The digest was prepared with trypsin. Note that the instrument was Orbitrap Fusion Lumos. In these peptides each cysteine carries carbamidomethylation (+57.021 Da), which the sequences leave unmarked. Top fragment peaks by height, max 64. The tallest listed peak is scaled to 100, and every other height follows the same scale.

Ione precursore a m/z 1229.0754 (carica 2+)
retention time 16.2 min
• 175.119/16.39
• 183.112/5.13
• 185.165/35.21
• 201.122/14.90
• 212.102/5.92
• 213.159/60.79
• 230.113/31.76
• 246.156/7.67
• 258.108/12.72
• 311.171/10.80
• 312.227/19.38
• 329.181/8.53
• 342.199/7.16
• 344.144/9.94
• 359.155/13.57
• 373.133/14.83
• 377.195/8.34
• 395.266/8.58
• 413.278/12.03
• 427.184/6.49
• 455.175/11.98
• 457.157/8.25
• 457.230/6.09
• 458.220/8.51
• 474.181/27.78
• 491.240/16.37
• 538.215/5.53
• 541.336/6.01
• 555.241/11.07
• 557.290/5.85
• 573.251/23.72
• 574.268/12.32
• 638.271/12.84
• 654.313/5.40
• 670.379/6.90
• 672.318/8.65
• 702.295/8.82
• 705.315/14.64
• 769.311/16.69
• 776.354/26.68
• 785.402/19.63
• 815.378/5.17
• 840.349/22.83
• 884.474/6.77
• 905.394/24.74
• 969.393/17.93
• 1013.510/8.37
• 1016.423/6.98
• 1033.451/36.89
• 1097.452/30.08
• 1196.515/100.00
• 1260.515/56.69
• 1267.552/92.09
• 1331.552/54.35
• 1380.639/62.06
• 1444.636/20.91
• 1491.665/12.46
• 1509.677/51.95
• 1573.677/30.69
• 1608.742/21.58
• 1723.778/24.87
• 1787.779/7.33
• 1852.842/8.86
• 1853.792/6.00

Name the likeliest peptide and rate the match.
1. LVVTQEDVELAYQEAMM[+15.9949]NMAR (high)

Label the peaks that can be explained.
175.12 = y1 | 185.17 = a2 | 213.16 = b2 | 246.16 = y2 | 311.17 = internal VTQ-18 | 312.23 = b3 | 329.18 = internal VTQ | 344.14 = internal EDV | 359.16 = internal TQE | 373.13 = internal QED | 377.20 = y3 | 395.27 = b4-18 | 413.28 = b4 | 457.23 = internal DVEL | 474.18 = internal TQED | 491.24 = y4 | 541.34 = b5 | 638.27 = y5 | 670.38 = b6 | 705.32 = y6-64 | 769.31 = y6 | 776.35 = y7-64 | 785.40 = b7 | 840.35 = y7 | 884.47 = b8 | 905.39 = y8-64 | 969.39 = y8 | 1013.51 = b9 | 1033.45 = y9-64 | 1097.45 = y9 | 1196.52 = y10-64 | 1260.52 = y10 | 1267.55 = y11-64 | 1331.55 = y11 | 1380.64 = y12-64 | 1444.64 = y12 | 1509.68 = y13-64 | 1573.68 = y13 | 1608.74 = y14-64 | 1723.78 = y15-64 | 1787.78 = y15

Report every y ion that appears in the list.
y1, y2, y3, y4, y5, y6, y7, y8, y9, y10, y11, y12, y13 and y15.

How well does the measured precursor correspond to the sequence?
Error in ppm: -0.9 (calculated m/z 1229.0766).